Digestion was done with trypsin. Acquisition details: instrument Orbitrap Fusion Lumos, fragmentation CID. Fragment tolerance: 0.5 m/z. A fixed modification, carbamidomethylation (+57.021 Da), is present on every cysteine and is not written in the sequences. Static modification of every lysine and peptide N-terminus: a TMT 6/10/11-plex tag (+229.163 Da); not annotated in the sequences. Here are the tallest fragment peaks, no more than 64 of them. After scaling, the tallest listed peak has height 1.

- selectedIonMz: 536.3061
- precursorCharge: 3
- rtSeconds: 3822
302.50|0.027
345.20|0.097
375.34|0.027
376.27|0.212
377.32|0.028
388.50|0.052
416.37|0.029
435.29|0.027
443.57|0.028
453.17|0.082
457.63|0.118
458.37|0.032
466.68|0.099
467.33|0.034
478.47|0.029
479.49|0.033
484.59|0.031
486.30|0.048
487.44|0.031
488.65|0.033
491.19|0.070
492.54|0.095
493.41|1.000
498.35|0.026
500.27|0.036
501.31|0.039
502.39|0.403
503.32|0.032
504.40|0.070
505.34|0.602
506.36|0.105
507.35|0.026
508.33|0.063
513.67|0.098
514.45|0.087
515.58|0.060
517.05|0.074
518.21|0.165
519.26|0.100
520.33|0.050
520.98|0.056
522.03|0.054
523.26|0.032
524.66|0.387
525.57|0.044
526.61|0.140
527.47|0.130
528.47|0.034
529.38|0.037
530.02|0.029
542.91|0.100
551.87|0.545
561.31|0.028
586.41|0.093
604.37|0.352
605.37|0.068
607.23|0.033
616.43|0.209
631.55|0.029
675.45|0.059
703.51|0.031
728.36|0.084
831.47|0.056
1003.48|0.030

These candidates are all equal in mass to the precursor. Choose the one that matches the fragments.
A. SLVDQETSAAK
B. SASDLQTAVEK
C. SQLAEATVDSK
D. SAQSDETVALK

Candidate B: SASDLQTAVEK.

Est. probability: 99%
Fragment matches: 376.27 (y1); 377.32 (y1 iso1); 453.17 (y6++); 466.68 (b7++); 493.41 (b8-H2O++); 502.39 (b8++); 505.34 (y2); 506.36 (y2 iso1); 542.91 (b9-H2O++); 551.87 (b9++); 586.41 (y3-H2O); 604.37 (y3); 605.37 (y3 iso1); 616.43 (b10++); 675.45 (y4); 703.51 (b5); 831.47 (b6); 1003.48 (b8)